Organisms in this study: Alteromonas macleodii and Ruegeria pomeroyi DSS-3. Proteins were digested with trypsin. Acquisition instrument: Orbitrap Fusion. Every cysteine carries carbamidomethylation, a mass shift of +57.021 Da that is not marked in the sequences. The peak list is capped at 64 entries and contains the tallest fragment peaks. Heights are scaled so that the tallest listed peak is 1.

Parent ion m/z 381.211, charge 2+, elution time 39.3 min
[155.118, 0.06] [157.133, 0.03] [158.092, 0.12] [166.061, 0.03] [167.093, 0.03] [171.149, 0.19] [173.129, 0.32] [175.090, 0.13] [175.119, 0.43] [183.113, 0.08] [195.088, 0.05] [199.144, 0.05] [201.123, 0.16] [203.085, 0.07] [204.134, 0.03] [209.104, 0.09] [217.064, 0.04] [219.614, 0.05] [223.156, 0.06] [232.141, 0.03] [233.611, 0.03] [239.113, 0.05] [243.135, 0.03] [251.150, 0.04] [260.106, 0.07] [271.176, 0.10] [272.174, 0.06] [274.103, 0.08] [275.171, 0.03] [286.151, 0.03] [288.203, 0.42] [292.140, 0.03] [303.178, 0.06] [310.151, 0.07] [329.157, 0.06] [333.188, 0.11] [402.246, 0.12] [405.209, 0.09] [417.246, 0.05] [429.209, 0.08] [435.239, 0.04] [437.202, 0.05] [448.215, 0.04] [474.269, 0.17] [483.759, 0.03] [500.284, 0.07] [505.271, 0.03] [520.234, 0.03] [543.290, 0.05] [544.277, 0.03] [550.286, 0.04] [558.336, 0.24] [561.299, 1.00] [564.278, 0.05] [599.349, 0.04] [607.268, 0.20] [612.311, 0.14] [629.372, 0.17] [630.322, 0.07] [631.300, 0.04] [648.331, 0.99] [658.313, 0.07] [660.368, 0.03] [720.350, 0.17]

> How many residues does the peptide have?
Number of residues: 7.

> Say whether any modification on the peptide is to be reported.
No, none to report.

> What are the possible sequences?
LSSGELR
Est. probability: 0.99
Competing matches: none found

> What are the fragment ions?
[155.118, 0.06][?] [157.133, 0.03][?] [158.092, 0.12][y1-NH3] [166.061, 0.03][?] [167.093, 0.03][?] [171.149, 0.19][?] [173.129, 0.32][a2] [175.090, 0.13][?] [175.119, 0.43][y1] [183.113, 0.08][b2-H2O] [195.088, 0.05][?] [199.144, 0.05][?] [201.123, 0.16][b2] [203.085, 0.07][?] [204.134, 0.03][?] [209.104, 0.09][?] [217.064, 0.04][?] [219.614, 0.05][?] [223.156, 0.06][?] [232.141, 0.03][?] [233.611, 0.03][?] [239.113, 0.05][?] [243.135, 0.03][int(EL)] [251.150, 0.04][?] [260.106, 0.07][?] [271.176, 0.10][y2-NH3] [272.174, 0.06][?] [274.103, 0.08][int(SGE)] [275.171, 0.03][?] [286.151, 0.03][?] [288.203, 0.42][y2] [292.140, 0.03][?] [303.178, 0.06][?] [310.151, 0.07][?] [329.157, 0.06][?] [333.188, 0.11][?] [402.246, 0.12][?] [405.209, 0.09][?] [417.246, 0.05][y3] [429.209, 0.08][?] [435.239, 0.04][?] [437.202, 0.05][?] [448.215, 0.04][?] [474.269, 0.17][y4] [483.759, 0.03][?] [500.284, 0.07][?] [505.271, 0.03][?] [520.234, 0.03][?] [543.290, 0.05][y5-H2O] [544.277, 0.03][y5-NH3] [550.286, 0.04][?] [558.336, 0.24][?] [561.299, 1.00][y5] [564.278, 0.05][?] [599.349, 0.04][?] [607.268, 0.20][?] [612.311, 0.14][?] [629.372, 0.17][?] [630.322, 0.07][y6-H2O] [631.300, 0.04][y6-NH3] [648.331, 0.99][y6] [658.313, 0.07][?] [660.368, 0.03][?] [720.350, 0.17][?]

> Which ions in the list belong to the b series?
b2.

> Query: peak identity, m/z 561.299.
Peak m/z 561.299 -> y5: the last 5 residues (SGELR), charge 1+.

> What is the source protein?
Large ribosomal subunit protein uL2 (rplB, Q5LW59, Ruegeria pomeroyi), residues 176 to 182; the same sequence is also encoded elsewhere (other genes: 1).